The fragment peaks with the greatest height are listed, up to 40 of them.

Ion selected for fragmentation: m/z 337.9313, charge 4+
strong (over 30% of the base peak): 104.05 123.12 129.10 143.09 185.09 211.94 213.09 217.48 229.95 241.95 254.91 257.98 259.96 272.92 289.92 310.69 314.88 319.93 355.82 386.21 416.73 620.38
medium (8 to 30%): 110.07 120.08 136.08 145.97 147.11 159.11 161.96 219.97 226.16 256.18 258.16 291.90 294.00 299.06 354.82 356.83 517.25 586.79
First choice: RTQMPDPKTFK, very high
PTMs: none
Formula: C59H97N17O17S
Error: -0.6 ppm
Explained intensity: 31%
Bonds covered: 5 of 10
From protein: Zinc finger protein 706 (ZNF706, Q9Y5V0)
Location: 45-55
Explained peaks:
ion	m/z
y1 +K	147.11
y5	620.38
y5^2	310.69
y7^2 +PD	416.73
b2 +RT	258.16
b3 +Q	386.21
b4 +M	517.25
y1-H2O	129.10
immonium M	104.05
immonium F	120.08

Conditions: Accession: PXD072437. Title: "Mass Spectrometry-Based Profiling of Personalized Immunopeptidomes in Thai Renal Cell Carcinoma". The sample originates from Homo sapiens. Experimental condition: material: kidney tumour tissue; clinical group: renal cell carcinoma; extract: HLA class I immunopeptides (W6/32 immunoprecipitation); fraction: 1. Protease treatment was omitted before the peptides were measured. Run on Q Exactive HF.